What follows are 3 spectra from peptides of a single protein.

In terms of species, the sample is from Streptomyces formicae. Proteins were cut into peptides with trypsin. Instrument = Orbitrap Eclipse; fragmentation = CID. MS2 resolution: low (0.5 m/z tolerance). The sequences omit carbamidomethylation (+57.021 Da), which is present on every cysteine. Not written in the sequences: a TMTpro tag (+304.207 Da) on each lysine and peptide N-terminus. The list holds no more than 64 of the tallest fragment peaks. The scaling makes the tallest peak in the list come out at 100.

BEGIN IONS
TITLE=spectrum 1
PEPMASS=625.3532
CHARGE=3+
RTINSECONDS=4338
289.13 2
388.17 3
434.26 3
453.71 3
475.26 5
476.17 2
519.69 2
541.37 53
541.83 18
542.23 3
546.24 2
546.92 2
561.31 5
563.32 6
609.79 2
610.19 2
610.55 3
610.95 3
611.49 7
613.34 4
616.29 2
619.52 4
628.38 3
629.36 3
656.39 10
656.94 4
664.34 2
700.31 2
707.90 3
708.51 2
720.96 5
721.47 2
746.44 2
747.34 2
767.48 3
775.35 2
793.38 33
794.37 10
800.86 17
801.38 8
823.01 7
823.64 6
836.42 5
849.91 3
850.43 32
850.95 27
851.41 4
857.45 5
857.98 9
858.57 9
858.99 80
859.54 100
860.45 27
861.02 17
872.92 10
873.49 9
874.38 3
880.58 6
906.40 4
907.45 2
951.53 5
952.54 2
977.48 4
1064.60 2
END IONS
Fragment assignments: 628.38 y5, 541.37 y9²⁺, 656.39 y11²⁺ +TE, 720.96 y12²⁺ +E, 434.26 b1 +E, 563.32 b2 +E, 664.34 b3 +T, 793.38 b4 +E, 906.40 b5 +I, 977.48 b6 +A, 707.90 b10²⁺, 800.86 b11²⁺ +W, 850.43 b12²⁺ +V, 775.35 b4-H2O, 794.37 b4 M+1, 907.45 b5 M+1
Proposed sequence: EETEIALRPAWVR (very high)

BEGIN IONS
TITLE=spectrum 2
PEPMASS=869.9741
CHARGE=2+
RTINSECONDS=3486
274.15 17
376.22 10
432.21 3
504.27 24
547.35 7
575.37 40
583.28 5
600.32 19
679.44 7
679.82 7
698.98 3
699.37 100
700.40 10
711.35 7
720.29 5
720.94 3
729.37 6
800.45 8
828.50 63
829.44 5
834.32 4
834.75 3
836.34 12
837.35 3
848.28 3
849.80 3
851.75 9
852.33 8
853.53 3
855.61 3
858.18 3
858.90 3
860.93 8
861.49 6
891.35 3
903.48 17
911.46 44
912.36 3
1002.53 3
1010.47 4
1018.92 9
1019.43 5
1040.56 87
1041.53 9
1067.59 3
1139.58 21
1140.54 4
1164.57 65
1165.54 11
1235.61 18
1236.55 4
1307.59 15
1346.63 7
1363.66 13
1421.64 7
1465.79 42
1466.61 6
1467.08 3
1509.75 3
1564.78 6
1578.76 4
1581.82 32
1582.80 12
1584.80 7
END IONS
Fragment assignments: 274.15 y2 +VR, 600.32 y5 +PND, 699.37 y6 +V, 911.46 y8 +PD, 1010.47 y9 +V, 1067.59 y10 +G, 1164.57 y11 +P, 1235.61 y12 +A, 1363.66 y13 +Q, 376.22 b1 +A, 504.27 b2 +Q, 575.37 b3 +A, 729.37 b5 +PG, 828.50 b6 +V, 1040.56 b8 +PD, 1139.58 b9 +V, 1465.79 b12 +PND, 1564.78 b13 +V, 583.28 y5-NH3, 1346.63 y13-NH3, 711.35 b5-H2O, 547.35 a3, 800.45 a6, 860.93 precursor-H2O²⁺, 700.40 y6 M+1, 829.44 b6 M+1, 912.36 y8 M+1, 1041.53 b8 M+1, 1140.54 b9 M+1, 1165.54 y11 M+1, 1466.61 b12 M+1
Proposed sequence: AQAPGVPDVPNDVR (very high)

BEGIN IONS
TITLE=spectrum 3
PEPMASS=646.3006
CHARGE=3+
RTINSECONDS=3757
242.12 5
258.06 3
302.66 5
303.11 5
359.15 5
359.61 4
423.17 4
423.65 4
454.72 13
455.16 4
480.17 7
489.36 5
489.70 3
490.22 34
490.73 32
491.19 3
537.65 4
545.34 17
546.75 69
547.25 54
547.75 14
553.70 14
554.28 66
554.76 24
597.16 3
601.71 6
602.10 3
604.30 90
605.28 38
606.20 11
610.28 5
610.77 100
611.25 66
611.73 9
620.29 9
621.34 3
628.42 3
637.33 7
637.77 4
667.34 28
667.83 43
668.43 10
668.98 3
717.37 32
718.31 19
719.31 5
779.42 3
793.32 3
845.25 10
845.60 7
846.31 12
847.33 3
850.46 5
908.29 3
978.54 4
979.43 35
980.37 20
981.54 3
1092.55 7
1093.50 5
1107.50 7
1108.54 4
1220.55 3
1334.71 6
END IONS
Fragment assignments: 604.30 y5, 302.66 y5²⁺, 717.37 y6 +L, 359.15 y6²⁺, 845.25 y7 +Q, 423.17 y7²⁺, 637.33 y11²⁺, 793.32 b4, 908.29 b5 +D, 454.72 b5²⁺, 979.43 b6 +A, 1092.55 b7 +L, 546.75 b7²⁺, 1220.55 b8 +Q, 610.77 b8²⁺, 667.34 b9²⁺ +L, 490.22 y4-NH3 or b6²⁺, 605.28 y5 M+1, 718.31 y6 M+1, 980.37 b6 M+1, 1093.50 b7 M+1
Proposed sequence: DDEEDALQLPCGDR (very high)

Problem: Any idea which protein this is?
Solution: Spore coat protein A (KY5_6301, A0A291QHW4).

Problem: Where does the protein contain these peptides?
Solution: EETEIALRPAWVR (55-67), DDEEDALQLPCGDR (217-230), AQAPGVPDVPNDVR (381-394).

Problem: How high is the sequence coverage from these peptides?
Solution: 41 of 637 residues; coverage 6%.